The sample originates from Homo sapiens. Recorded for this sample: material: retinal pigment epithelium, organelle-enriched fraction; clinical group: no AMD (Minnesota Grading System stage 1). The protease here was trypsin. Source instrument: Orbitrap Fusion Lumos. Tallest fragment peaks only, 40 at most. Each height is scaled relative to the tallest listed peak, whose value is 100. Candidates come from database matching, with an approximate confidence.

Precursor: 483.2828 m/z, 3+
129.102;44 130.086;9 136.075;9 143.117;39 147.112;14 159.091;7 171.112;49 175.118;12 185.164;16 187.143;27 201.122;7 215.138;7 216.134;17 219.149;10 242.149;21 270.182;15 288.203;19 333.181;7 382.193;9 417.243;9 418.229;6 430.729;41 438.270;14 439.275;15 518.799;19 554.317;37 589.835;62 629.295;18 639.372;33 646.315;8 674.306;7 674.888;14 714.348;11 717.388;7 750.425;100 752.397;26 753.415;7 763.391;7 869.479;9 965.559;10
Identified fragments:
ion	m/z
a_2	143.117
b_2	171.112
y_1	175.118
internal-SK	216.134
internal-AVA	242.149
b_3	270.182
y_2	288.203
y_3	417.243
y_9++	518.799
y_10++	554.317
y_11++	589.835
y_12++	639.372
y_13++	674.888
y_6	750.425
y_8	965.559
Proposed sequence: VAVAAASKPHVEIR
Assignment confidence: 99%
Other possibilities: none in contention
Calculated mass: 1446.8307 Da
Explained intensity: 57%
Cleavages seen: 10 of 13
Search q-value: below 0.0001
From protein: Cellular retinoic acid-binding protein 1 (CRABP1, P29762)
Species: Homo sapiens
Observed mass: 1446.827 Da